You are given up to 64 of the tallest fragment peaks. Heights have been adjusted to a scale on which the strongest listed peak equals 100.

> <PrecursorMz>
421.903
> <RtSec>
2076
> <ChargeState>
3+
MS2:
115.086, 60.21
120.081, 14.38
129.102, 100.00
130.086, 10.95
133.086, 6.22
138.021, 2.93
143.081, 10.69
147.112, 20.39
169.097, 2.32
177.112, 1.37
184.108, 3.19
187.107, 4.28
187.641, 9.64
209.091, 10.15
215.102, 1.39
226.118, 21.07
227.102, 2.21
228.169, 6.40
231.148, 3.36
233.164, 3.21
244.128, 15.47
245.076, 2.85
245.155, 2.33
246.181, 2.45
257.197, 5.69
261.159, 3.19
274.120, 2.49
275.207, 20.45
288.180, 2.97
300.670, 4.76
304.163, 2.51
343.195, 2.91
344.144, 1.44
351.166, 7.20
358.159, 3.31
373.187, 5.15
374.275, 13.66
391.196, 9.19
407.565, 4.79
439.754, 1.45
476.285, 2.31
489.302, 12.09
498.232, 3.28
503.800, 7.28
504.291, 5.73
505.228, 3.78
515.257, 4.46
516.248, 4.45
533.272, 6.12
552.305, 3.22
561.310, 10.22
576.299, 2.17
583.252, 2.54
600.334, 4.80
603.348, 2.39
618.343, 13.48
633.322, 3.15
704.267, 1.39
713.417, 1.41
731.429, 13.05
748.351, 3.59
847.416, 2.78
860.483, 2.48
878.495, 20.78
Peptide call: (+43.01)-VDKFLEDVKK 0.99
Chemical formula: C57H94N14O18
Monoisotopic mass: 1262.6871 Da
Cleavages seen: 9 of 9
Species: Homo sapiens
Order not shown by the fragments: none
Explained peaks: y1 = 147.112, y2 = 275.207, y3 = 374.275, y3^2 = 187.641, y4 = 489.302, y4^2 = 245.155, y5 = 618.343, y6 = 731.429, y7 = 878.495, y7^2 = 439.754, y8^2 = 503.800, y9^2 = 561.310, b1 = 143.081, b4 = 533.272, y1-H2O = 129.102, y1-NH3 = 130.086, y2-H2O = 257.197, y5-H2O = 600.334, y5-H2O^2 = 300.670, y6-H2O = 713.417, y7-H2O = 860.483, y9-H2O^2 = 552.305, b4-H2O = 515.257, b4-NH3 = 516.248, a1 = 115.086, internal-DV-CO = 187.107, internal-DV = 215.102, internal-VK = 228.169, internal-FL-CO = 233.164, internal-DK = 244.128, internal-ED = 245.076, internal-FL = 261.159, internal-DVK = 343.195, internal-EDV = 344.144, internal-LED = 358.159, internal-DKF = 391.196, internal-FLED = 505.228, imm F = 120.081

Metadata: The sample was obtained from Homo sapiens. The sample: material: urine; clinical group: healthy; extract: protein fraction (ultrafiltration retentate, digested); fraction: fraction 6; method: LC-MS/MS, Q Exactive. How were the ions fragmented? By HCD.